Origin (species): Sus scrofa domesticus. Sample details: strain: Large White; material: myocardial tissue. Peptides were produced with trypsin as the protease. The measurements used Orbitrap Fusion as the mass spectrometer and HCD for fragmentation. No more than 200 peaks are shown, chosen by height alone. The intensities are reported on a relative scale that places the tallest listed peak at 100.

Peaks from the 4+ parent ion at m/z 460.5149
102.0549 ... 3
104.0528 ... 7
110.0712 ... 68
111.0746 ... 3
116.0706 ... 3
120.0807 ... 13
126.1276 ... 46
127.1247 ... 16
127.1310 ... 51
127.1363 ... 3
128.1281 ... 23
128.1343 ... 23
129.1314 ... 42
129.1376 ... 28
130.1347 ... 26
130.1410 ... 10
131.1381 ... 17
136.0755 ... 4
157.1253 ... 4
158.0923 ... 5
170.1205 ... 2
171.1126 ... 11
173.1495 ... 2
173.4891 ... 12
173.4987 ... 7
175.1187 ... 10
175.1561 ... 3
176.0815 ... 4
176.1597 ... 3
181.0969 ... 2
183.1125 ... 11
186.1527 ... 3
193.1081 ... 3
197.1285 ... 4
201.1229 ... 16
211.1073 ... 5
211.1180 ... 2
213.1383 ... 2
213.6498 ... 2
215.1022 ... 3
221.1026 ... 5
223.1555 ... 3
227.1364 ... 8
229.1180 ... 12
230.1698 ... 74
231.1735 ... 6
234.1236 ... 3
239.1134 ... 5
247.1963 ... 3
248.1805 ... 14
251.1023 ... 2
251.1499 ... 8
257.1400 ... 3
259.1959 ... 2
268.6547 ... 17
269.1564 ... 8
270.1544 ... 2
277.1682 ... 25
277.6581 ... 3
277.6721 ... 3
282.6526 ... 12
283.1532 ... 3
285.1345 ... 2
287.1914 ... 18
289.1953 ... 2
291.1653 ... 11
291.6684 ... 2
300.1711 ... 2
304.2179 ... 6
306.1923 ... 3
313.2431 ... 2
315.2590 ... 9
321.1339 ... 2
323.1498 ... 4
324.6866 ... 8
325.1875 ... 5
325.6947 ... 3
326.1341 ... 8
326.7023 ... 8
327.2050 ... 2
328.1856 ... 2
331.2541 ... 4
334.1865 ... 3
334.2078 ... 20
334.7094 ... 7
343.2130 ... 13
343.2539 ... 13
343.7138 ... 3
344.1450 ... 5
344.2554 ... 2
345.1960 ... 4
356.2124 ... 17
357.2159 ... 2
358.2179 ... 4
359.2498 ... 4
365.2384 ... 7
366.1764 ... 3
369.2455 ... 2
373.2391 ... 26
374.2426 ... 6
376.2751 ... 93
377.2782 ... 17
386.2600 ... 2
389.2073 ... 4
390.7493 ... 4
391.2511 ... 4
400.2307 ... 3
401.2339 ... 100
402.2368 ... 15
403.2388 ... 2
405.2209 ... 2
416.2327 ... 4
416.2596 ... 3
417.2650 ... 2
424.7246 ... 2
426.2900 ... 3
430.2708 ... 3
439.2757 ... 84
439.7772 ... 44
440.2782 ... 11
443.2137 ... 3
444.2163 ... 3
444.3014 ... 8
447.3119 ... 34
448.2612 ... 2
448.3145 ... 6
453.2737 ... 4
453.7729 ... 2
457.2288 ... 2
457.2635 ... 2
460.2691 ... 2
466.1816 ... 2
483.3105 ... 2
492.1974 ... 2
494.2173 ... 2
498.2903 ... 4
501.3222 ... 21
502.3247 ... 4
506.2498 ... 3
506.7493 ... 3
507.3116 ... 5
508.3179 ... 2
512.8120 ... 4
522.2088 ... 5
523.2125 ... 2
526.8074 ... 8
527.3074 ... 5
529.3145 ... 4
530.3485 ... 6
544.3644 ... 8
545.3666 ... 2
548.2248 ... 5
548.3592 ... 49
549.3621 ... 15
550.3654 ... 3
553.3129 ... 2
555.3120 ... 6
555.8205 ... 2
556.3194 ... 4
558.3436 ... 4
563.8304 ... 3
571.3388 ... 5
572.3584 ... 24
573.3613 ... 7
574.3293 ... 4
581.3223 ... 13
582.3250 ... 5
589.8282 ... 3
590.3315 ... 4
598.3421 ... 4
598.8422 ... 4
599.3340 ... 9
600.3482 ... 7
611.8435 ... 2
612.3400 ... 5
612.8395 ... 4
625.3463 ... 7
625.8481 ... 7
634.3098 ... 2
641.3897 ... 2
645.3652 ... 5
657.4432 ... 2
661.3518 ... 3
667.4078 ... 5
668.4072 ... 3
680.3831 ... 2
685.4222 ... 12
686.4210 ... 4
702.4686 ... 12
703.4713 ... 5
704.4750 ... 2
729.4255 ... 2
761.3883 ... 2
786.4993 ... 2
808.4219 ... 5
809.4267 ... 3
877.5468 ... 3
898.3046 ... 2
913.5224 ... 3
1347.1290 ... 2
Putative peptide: (tmt)-GNPTVEVDLHTAK(tmt) [high, 99%]
PTMs: a TMT 6/10/11-plex tag on the N-terminus and a TMT 6/10/11-plex tag on K13
Calculated monoisotopic mass: 1838.0304 Da
Precursor error: +0.1 ppm
Matched intensity: 58%
Cleavages seen: 9 of 12
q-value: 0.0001
Observed mass: 1838.030 Da
Fragment assignments: 401.23 is b2, 376.28 is y1, 230.17 is intact tag, 110.07 is Imm-H, 127.13 is tag reporter, 548.36 is y3, 126.13 is tag reporter, 129.13 is tag reporter, 447.31 is y2, 129.14 is tag reporter, 373.24 is a2, 130.13 is tag reporter, 128.13 is tag reporter, 128.13 is tag reporter, 334.21 is y4-H2O(2+), 287.19 is b1, 377.28 is y1 M+1, 131.14 is tag reporter, 127.12 is tag reporter, 201.12 is int. TV, 402.24 is b2 M+1, 549.36 is y3 M+1, 343.21 is y4(2+), 581.32 is b4-H2O, 229.12 is int. VE, 685.42 is y4, 183.11 is int. TV-H2O, 130.14 is tag reporter, 599.33 is b4, 251.15 is int. LH, 326.13 is int. EVD-H2O, 334.71 is y4-H2O(2+) M+1, 231.17 is intact tag M+1, 448.31 is y2 M+1, 530.35 is y3-H2O, 374.24 is a2 M+1, 582.33 is b4-H2O M+1, 221.10 is int. HT-H2O, 571.34 is a4, 239.11 is int. HT, 612.34 is y9-NH3(2+), 211.11 is int. VE-H2O, 667.41 is y4-H2O, 344.15 is int. EVD, 359.25 is y1-NH3, 612.84 is y9-NH3(2+) M+1, 498.29 is b3, 686.42 is y4 M+1, 390.75 is y5-H2O(2+), 668.41 is y4-H2O M+1, 343.71 is y4(2+) M+1, 366.18 is int. DLH, 913.52 is y6, 443.21 is int. VEVD, 550.37 is y3 M+2, 223.16 is int. LH-CO, 102.05 is Imm-E, 111.07 is Imm-H M+1, 215.10 is int. VD, 127.14 is tag reporter, 328.19 is int. VEV, 457.23 is int. EVDL, 457.26 is y6(2+), 259.20 is a1, 403.24 is b2 M+2, 211.12 is int. HT-CO, 448.26 is y6-H2O(2+)